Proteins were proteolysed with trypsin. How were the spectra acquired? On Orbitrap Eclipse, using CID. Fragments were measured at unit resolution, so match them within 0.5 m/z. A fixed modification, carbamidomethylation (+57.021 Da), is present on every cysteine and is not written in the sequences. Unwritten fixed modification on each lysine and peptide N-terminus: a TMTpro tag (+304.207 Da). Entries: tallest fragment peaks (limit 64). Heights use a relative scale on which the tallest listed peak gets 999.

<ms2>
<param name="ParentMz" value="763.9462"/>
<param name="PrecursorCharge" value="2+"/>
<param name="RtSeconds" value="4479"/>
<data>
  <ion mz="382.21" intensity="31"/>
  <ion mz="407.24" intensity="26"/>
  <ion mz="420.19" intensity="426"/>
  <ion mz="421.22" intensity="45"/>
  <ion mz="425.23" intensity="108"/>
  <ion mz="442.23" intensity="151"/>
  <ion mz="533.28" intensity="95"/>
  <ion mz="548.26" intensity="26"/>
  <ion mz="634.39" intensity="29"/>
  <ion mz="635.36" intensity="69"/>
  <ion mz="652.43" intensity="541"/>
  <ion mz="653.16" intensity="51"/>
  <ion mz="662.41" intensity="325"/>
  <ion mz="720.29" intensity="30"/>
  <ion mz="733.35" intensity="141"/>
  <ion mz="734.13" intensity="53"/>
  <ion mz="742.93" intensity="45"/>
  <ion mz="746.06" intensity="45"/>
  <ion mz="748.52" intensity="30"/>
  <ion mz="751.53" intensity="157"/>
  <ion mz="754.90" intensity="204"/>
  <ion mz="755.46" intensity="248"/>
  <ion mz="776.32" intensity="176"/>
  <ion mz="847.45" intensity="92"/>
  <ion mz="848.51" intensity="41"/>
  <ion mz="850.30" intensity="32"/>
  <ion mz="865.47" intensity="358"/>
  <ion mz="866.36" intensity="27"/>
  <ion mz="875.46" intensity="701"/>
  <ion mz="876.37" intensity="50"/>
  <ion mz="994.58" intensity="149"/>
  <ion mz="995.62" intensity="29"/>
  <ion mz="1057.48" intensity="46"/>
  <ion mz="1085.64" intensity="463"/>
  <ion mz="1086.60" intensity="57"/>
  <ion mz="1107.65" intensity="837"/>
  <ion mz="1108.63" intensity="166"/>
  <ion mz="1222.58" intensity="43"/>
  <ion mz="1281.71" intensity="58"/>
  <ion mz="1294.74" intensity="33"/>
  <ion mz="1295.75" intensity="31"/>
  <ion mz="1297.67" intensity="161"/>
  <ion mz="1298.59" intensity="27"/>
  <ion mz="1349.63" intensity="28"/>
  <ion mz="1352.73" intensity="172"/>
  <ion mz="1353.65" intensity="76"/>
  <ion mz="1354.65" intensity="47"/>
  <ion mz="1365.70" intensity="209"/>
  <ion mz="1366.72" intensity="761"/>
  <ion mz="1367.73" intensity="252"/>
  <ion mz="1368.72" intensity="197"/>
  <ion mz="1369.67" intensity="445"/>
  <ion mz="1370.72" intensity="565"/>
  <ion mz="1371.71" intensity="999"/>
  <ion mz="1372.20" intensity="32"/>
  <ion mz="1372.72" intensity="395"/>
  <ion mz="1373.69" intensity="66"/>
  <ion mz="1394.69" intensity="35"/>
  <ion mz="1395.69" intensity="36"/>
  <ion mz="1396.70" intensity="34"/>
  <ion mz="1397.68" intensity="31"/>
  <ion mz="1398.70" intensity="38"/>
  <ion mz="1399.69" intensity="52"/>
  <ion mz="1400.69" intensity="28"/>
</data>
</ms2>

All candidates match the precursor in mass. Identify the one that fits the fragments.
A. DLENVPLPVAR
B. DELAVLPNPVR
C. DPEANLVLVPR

A, which is DLENVPLPVAR. The counts of b and y ions that match are 14 for A, 6 for B and 3 for C.

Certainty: 0.99
Fragment matches: b1 (420.19), b1 isotope (421.22), y4-NH3 (425.23), y4 (442.23), b2 (533.28), y6-NH3 (635.36), y6 (652.43), b3 (662.41), a4 (748.52), y7 (751.53), prec-H2O++ (754.90), b4 (776.32), a5 or y8-H2O (847.45), y8 (865.47), y8 isotope (866.36), b5 (875.46), b5 isotope (876.37), y9 (994.58), y9 isotope (995.62), b7 (1085.64), b7 isotope (1086.60), y10 (1107.65), y10 isotope (1108.63), b9 (1281.71), b10 (1352.73), b10 isotope (1353.65)